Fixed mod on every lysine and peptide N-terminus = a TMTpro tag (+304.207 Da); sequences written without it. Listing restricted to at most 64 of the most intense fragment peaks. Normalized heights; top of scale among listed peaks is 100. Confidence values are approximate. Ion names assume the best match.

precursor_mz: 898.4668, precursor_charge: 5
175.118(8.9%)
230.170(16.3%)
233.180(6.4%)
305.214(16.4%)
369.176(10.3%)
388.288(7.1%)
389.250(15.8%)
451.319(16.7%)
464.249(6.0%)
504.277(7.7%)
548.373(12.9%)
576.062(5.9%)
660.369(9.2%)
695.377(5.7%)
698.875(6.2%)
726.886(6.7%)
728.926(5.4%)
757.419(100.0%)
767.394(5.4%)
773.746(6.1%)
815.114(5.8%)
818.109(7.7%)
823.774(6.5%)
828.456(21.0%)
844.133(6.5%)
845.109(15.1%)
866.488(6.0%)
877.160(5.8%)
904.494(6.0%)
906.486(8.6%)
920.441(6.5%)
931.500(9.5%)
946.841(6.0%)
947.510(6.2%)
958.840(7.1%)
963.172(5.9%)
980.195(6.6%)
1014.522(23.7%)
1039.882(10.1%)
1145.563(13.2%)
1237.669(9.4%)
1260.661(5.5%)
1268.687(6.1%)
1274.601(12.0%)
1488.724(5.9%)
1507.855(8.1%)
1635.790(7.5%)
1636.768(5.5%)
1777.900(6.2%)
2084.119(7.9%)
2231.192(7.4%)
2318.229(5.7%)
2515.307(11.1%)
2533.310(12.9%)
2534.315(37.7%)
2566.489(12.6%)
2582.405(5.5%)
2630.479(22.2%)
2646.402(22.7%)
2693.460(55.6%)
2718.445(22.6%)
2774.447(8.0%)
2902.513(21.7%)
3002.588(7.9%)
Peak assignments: 175.118 is y(1) +R, 389.250 is y(3) +LT, 504.277 is y(4) +D, 660.369 is y(6) +GV, 757.419 is y(7) +P, 828.456 is y(8) +A, 1014.522 is y(10) +DA, 1145.563 is y(11) +M, 1274.601 is y(12) +E, 2084.119 is b(9), 695.377 is b(9)^3, 2231.192 is b(10) +F, 2318.229 is b(11) +S, 2533.310 is b(13) +SQ, 845.109 is b(13)^3, 2646.402 is b(14) +L, 906.486 is b(15)^3 +A, 2774.447 is b(16) +G, 2902.513 is b(17) +Q, 2515.307 is b(13)-H2O, 2582.405 is b(14)-CH4SO, 369.176 is int(PGVD), 305.214 is whole tag, 2534.315 is b(13) iso1
Peptide candidates:
  KNHEEEM(ox)KEFSSQLAGQVNVEMDAAPGVDLTR - 99%
PTMs: oxidation on M7
Theoretical neutral mass: 4487.2882 Da
Error: +2.1 ppm
Explained intensity: 52%
Backbone bonds with an ion: 17 of 31
Source protein: Keratin, type I cytoskeletal 15 (Krt15, Q61414)
Residues: 235-266
Organism: Mus musculus
Neutral mass: 4487.298 Da
Order not fixed by the main ion series: K1-E9, S12-Q13, V18-V20, D23-A24, G27-V28, L30-T31

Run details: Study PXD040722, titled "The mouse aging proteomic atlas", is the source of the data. Sampled organism(s): Mus musculus. The sample: strain: C57BL/6J; genotype: wild type; mixed in run: ages 6, 15, 24 and 30 months. Proteins were cut into peptides with trypsin. Instrument: Orbitrap Fusion Lumos.